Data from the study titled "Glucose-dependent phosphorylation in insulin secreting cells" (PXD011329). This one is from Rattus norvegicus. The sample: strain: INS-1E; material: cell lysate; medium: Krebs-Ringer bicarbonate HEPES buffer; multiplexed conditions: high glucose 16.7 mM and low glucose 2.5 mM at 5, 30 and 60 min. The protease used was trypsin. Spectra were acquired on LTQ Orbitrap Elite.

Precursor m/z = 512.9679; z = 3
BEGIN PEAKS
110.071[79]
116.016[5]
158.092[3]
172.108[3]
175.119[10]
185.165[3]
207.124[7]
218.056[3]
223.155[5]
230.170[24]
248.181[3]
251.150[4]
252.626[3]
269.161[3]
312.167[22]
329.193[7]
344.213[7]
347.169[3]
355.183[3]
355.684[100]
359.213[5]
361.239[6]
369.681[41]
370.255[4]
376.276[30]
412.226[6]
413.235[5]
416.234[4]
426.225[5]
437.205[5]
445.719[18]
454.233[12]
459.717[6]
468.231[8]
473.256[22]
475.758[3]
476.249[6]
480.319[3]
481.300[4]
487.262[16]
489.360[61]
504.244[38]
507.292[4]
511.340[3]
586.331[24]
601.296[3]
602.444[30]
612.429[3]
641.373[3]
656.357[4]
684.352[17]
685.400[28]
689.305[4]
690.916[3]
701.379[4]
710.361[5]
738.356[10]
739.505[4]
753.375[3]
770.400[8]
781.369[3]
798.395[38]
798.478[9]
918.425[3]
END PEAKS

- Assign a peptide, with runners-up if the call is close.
  (tmt)-EGGPNNHLLK(tmt)
Chance of being right: 99%
Lower-ranked matches: none

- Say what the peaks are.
  imm(H) 110.071, tag ion 230.170, b1 359.213, y4++ 370.255, y1 376.276, b2 416.234, b7-NH3++ 459.717, b7++ 468.231, b3 473.256, y2 489.360, prec-NH3+++ 507.292, y3 602.444, a5 656.357, b5 684.352, y4 739.505, a6 770.400, b6-NH3 781.369, b6 798.395, b7-NH3 918.425

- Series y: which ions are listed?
  y1, y2, y3 and y4.

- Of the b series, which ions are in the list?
  b1, b2, b3, b5, b6 and b7.

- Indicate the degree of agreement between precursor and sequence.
  The calculated m/z comes out at 512.9681, for an error of -0.5 ppm.

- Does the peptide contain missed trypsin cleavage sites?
  No, none.